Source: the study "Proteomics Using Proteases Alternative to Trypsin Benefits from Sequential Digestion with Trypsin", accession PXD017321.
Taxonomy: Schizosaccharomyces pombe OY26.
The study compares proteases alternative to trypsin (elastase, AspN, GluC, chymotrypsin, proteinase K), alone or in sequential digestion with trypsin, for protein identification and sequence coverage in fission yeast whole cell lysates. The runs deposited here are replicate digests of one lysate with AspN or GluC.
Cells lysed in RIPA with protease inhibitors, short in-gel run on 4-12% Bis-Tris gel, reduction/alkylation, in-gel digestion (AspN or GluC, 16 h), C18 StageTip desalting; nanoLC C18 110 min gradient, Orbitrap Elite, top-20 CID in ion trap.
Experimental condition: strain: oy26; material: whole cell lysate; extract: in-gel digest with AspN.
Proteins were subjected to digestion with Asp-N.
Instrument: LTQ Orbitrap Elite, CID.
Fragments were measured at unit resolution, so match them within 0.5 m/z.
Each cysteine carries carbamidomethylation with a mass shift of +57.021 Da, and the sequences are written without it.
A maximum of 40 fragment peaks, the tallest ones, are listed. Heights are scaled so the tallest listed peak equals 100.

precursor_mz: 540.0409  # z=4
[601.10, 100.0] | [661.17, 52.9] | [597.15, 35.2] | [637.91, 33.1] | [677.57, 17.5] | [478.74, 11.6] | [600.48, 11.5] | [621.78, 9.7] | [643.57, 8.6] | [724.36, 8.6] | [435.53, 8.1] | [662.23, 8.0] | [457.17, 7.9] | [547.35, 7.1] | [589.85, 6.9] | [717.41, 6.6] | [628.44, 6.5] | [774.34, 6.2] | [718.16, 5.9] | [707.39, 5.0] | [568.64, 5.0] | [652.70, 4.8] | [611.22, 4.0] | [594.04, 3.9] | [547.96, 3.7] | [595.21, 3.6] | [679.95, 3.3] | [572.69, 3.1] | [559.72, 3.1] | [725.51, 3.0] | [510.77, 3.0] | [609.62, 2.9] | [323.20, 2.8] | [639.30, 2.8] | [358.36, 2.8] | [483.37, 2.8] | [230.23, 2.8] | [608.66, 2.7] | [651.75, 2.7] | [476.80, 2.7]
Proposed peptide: DNQPGVLIQVFEGERARTK
ID confidence: highly likely, 90%
Formula: C93H153N29O30
Calculated monoisotopic mass: 2156.1338 Da
Precursor error: +0.3 ppm
Share of listed intensity explained: 58%
Bond coverage: 7 of 18
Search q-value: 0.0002
Residues whose order the peaks leave open: D1-N2, P4-V6, F11-K19
Fragment matches:
478.74,y12+++
483.37,b9++
547.35,y9++
597.15,y10++
601.10,y16+++
611.22,b6+
643.57,y17+++
661.17,y11++
707.39,b7-NH3+
717.41,y12++
724.36,b7+
725.51,b7+ iso1